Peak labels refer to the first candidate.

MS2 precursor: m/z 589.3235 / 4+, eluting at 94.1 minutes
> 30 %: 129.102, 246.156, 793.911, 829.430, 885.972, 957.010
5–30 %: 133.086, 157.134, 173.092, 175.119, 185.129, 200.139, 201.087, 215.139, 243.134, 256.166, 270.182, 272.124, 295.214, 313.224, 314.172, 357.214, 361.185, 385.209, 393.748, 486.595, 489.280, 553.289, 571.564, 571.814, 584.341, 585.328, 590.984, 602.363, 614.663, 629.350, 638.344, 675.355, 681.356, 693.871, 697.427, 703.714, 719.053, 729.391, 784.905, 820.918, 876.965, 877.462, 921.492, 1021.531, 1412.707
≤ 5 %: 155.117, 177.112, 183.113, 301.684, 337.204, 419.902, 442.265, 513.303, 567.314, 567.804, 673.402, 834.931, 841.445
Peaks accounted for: y1 = 175.119; y2 = 246.156; y16++ = 921.492; y16+++ = 614.663; y17++ = 957.010; y17+++ = 638.344; y18++ = 1021.531; y18+++ = 681.356; y20++++ = 571.564; b2 = 185.129; b3 = 313.224; b4 = 442.265; b5 = 513.303; b19+++ = 703.714; b3-H2O = 295.214; a2 = 157.134; y20++++ isotope = 571.814
Interpretation: ALKEANGYVLFGKPM(ox)VVQFAR - 0.90
Modified residues: oxidation on M15
Chemical formula: C109H172N28O28S
Mass error: +1.4 ppm
Explained intensity: 28%
Protein match: RNA-binding region-containing protein 3 (RNPC3, Q96LT9)
Order not shown by the fragments: N6-F19

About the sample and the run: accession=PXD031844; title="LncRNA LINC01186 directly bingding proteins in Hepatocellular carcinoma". Sample organism: Homo sapiens. Sample details: strain: HepG2; material: cell lysate; extract: RNA pulldown, in-gel tryptic digest. Cleavage enzyme: trypsin. Instrument and fragmentation method: Orbitrap Fusion, HCD.